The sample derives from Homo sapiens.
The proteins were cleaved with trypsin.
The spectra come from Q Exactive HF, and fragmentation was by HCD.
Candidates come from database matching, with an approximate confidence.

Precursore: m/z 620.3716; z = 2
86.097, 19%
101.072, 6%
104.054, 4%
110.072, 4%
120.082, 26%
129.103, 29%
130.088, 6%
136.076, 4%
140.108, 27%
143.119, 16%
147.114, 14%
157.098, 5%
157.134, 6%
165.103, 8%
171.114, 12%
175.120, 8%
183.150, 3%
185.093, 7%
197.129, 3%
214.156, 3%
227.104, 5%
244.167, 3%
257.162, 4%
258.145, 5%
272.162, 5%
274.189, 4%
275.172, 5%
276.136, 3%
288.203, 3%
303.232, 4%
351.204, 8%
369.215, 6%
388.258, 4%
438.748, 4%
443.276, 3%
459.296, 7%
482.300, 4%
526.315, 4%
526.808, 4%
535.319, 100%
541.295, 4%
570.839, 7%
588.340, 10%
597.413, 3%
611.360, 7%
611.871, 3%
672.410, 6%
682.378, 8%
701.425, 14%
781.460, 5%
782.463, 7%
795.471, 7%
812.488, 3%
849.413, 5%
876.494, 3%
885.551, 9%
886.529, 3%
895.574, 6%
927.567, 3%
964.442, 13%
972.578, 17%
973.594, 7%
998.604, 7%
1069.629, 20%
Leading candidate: VAPSK[Propionyl]LEALQK, probability 90%
Formula: C56H98N14O17
Theoretical neutral mass: 1238.7234 Da
Error: +4.2 ppm
Matched intensity: 63%
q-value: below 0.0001
From protein: Negative elongation factor B (NELFB, Q8WX92)
Protein positions: 515-525
Species: Homo sapiens
Stretches of unproven order: none
Fragment assignments: y9++ = 535.319 | y1-H2O = 129.103 | y9 = 1069.629 | immonium L/I = 86.097 | y8 = 972.578 | a2 = 143.119 | y1 = 147.114 | y6 = 701.425 | b2 = 171.114 | y5 = 588.340 | y7 = 885.551 | internal PSK[Propionyl]LEA = 682.378 | internal PSK[Propionyl]-H2O = 351.204 | y10++ = 570.839 | internal PS = 185.093 | y4 = 459.296 | immonium Q = 101.072 | internal PSK[Propionyl] = 369.215 | y1-NH3 = 130.088 | y2-NH3 = 258.145 | internal PS-CO = 157.098 | y2 = 275.172 | internal SK[Propionyl] = 272.162 | y9-NH3++ = 526.808 | y9-H2O++ = 526.315 | internal PSK[Propionyl]L = 482.300 | y2-H2O = 257.162 | y3 = 388.258 | y7++ = 443.276 | internal SK[Propionyl]-CO = 244.167